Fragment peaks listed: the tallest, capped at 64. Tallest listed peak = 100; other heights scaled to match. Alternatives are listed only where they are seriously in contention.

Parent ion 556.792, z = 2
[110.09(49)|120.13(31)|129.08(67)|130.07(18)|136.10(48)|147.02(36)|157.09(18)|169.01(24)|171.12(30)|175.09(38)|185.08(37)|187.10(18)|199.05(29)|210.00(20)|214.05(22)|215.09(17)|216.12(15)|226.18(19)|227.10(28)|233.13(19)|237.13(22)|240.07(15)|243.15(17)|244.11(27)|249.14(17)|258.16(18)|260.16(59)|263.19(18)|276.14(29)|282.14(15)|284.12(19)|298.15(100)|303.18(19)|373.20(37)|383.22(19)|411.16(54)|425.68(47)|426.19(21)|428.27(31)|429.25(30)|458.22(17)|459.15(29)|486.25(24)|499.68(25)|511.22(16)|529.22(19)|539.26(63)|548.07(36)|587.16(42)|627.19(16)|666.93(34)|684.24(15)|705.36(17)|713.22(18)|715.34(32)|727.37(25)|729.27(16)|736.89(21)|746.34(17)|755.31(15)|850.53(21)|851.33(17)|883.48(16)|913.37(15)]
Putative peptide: MPLSGTPAPNK (0.75) / TPDGNKSPAPK via the M+1 peak (0.10)
Another sequence also explains some of the peaks.
Labelled peaks, assuming the first:
mz,ion
129.08,y1-18
411.16,b4-18 or y4-18
587.16,b6
147.02,y1
548.07,prec-18^2
244.11,y2-17
486.25,b5
243.15,y2-18
627.19,y6
755.31,b8
684.24,y7 or b7

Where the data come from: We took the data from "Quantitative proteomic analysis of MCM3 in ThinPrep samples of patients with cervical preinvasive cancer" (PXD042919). In terms of species, the sample is from Homo sapiens. Experimental condition: material: cervical cytology cells (ThinPrep liquid-based sample); method: Orbitrap Fusion Lumos, DDA. The proteins had been digested by trypsin. Low-resolution MS/MS; allow 0.5 m/z on fragment masses.